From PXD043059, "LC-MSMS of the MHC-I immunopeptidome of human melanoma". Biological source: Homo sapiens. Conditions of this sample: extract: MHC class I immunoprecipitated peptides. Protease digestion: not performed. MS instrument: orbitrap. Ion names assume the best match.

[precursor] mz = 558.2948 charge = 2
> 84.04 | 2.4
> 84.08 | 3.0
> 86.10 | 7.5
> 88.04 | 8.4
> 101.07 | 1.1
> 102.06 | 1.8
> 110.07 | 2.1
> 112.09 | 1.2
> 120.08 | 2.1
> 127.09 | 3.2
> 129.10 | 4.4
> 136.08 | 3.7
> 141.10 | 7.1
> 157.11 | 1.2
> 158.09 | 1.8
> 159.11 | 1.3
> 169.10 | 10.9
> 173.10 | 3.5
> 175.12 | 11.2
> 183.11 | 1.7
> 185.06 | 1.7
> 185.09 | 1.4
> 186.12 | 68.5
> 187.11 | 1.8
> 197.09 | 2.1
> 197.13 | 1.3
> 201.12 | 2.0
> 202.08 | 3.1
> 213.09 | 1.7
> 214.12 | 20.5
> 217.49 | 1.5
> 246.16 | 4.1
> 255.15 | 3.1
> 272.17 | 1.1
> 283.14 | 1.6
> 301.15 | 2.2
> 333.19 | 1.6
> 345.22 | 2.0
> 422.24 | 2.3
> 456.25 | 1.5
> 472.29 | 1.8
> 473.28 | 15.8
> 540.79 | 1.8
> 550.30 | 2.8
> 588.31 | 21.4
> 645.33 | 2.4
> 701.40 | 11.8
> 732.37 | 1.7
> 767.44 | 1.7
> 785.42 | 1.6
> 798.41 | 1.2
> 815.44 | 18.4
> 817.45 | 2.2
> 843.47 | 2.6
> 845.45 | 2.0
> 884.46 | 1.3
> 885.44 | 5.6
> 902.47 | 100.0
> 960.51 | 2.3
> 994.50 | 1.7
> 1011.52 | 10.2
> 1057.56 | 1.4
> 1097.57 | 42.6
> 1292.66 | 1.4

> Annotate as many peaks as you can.
y1 +R = 175.12, y2 +A = 246.16, y3 +V = 345.22, y4 +Q = 473.28, y5 +D = 588.31, y6 +I = 701.40, y7 +N = 815.44, y8 +S = 902.47, b2 +NV = 214.12, b3 +S = 301.15, y1-H2O = 157.11, y1-NH3 = 158.09, y4-NH3 = 456.25, y7-NH3 = 798.41, y8-H2O = 884.46, y8-NH3 = 885.44, b2-NH3 = 197.09, b3-H2O = 283.14, a2 = 186.12, VS-CO internal = 159.11, VS-H2O internal = 169.10, VS internal = 187.11, SN internal = 202.08, imm. Q-NH3 = 84.04, imm. L/I = 86.10, imm. D = 88.04, imm. Q = 101.07, imm. R-NH3 = 112.09

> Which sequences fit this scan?
NVSNIDQVAR
Est. probability: 0.99